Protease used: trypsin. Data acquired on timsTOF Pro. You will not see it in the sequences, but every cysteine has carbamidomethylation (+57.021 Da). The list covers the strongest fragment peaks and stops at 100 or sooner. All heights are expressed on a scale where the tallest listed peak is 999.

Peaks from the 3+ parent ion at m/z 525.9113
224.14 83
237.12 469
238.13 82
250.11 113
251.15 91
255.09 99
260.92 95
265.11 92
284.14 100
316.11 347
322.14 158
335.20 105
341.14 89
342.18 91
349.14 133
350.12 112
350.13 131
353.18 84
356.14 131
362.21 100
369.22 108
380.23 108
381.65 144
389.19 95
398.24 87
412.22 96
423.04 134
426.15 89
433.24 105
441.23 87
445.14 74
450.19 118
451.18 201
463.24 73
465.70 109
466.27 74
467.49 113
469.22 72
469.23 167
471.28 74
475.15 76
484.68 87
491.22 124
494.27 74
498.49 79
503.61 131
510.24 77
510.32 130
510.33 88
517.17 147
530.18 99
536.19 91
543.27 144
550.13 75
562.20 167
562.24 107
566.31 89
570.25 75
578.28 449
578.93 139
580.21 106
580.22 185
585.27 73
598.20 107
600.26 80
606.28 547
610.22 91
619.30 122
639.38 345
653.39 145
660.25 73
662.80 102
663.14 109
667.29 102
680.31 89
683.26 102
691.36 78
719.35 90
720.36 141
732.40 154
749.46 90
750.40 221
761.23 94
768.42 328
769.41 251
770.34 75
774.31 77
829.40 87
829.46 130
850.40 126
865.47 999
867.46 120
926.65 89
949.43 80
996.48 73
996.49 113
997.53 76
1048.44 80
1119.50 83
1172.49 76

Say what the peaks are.
237.12 = a2, 265.11 = b2, 316.11 = int. GEE, 322.14 = b3, 350.13 = int. YGE, 380.23 = y3-NH3, 433.24 = y7^2, 451.18 = b4, 510.33 = y4, 562.20 = b5-H2O, 580.22 = b5, 606.28 = int. PEEIH, 619.30 = y10-NH3^2, 639.38 = y5, 750.40 = y6-H2O, 768.42 = y6, 865.47 = y7, 996.49 = y8

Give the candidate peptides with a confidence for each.
TYGEEMPEEIHLK
Match confidence: 99%

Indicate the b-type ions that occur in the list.
b2, b3, b4 and b5.

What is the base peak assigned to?
The signal at m/z 865.47 corresponds to y7, namely the last 7 residues (PEEIHLK), charge 1+.